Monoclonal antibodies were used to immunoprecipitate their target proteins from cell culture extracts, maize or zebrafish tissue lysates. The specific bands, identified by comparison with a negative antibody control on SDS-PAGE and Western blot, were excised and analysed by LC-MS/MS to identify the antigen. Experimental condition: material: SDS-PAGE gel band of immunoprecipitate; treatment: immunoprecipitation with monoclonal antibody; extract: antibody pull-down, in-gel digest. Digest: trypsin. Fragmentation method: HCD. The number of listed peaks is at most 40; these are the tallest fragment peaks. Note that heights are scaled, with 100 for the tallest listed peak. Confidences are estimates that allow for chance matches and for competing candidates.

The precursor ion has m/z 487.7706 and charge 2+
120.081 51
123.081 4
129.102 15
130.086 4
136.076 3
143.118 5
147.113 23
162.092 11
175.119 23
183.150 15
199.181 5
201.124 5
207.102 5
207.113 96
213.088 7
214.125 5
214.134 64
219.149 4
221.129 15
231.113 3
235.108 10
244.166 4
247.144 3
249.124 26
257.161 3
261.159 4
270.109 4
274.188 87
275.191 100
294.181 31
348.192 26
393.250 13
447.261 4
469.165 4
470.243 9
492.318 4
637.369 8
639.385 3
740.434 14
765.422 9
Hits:
- SFTFVVFK: 99%
Mods: none
Formula: C50H71N9O11
Theoretical neutral mass: 973.5273 Da
Cleavages seen: 6 of 7
Protein: Carnitine O-palmitoyltransferase 1, liver isoform (CPT1A, P50416)
Precursor neutral mass: 973.527 Da
Peak identities: 120.08 imm(F) | 129.10 y1-18 | 130.09 y1-17 | 147.11 y1 | 207.11 a2 | 235.11 b2 | 294.18 y2 | 348.19 int. TFV | 393.25 y3 | 447.26 int. TFVV | 492.32 y4 | 639.39 y5 | 740.43 y6